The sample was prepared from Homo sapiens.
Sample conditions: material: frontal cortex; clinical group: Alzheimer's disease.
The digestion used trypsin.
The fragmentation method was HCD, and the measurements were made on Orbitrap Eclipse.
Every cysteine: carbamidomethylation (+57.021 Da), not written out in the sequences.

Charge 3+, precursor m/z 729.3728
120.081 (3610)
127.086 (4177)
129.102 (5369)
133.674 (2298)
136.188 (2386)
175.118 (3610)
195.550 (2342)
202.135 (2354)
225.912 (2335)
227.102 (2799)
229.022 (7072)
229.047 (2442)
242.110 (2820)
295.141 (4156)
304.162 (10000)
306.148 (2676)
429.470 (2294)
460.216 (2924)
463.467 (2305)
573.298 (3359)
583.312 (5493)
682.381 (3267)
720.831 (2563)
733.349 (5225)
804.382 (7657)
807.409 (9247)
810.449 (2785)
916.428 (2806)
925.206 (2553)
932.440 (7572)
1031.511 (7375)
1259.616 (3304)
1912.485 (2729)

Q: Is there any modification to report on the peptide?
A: No, none to report.

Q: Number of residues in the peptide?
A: Its length is 20 residues.

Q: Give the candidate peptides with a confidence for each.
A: GPSAFIPEKEVVQANTVDER [99%]

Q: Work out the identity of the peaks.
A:
120.08  imm. F
127.09  a2
175.12  y1
227.10  internal PE
242.11  b3
295.14  b4-H2O
304.16  y2
460.22  b5
573.30  b6
733.35  y6
804.38  y7
807.41  y14²⁺
932.44  y8
1031.51  y9
1259.62  y11

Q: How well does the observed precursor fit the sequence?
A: Calculation gives m/z 729.3744, hence an error of -2.3 ppm.

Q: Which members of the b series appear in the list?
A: b3, b5 and b6.

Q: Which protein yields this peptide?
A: Sestrin-3 (SESN3, P58005), residues 39 to 58.

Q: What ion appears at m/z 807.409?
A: m/z 807.409 is assigned as y14²⁺, that is, the last 14 residues (PEKEVVQANTVDER), charge 2+.